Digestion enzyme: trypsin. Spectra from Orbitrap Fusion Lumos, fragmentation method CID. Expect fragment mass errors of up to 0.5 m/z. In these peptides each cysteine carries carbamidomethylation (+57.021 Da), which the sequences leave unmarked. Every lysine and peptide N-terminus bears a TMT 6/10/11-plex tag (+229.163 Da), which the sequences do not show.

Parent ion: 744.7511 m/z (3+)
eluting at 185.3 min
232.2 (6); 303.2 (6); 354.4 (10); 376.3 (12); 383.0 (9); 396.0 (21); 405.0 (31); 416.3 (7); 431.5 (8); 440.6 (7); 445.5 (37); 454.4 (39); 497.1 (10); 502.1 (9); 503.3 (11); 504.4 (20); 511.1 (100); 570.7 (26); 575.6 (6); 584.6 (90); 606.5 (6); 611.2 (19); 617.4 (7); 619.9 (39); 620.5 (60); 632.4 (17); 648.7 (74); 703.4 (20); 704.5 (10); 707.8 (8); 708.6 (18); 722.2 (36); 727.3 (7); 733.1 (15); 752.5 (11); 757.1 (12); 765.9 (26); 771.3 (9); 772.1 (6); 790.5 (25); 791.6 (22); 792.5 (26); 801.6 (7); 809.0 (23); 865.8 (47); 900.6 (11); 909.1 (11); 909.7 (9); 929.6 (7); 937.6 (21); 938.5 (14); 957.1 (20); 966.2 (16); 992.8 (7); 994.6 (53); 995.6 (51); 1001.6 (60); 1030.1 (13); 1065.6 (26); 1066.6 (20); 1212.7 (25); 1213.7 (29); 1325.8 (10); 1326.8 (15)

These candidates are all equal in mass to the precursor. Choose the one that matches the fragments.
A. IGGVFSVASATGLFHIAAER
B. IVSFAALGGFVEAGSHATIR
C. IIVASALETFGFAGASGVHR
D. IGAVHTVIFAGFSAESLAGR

D (IGAVHTVIFAGFSAESLAGR).

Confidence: confident, 99%
Peak labels:
232.2: y2
303.2: y3
354.4: b5^2
396.0: y8^2 or b6-H2O^2
405.0: b6^2
416.3: y4
454.4: b7^2
503.3: y5
511.1: b8^2
584.6: b9^2
619.9: b10^2
632.4: y6
648.7: b11^2
703.4: y7
704.5: y7+i
722.2: b12^2
765.9: b13^2
790.5: y8
865.8: b15^2
909.1: b16^2
937.6: y9
938.5: y9+i
994.6: y10
1065.6: y11
1066.6: y11+i
1212.7: y12
1325.8: y13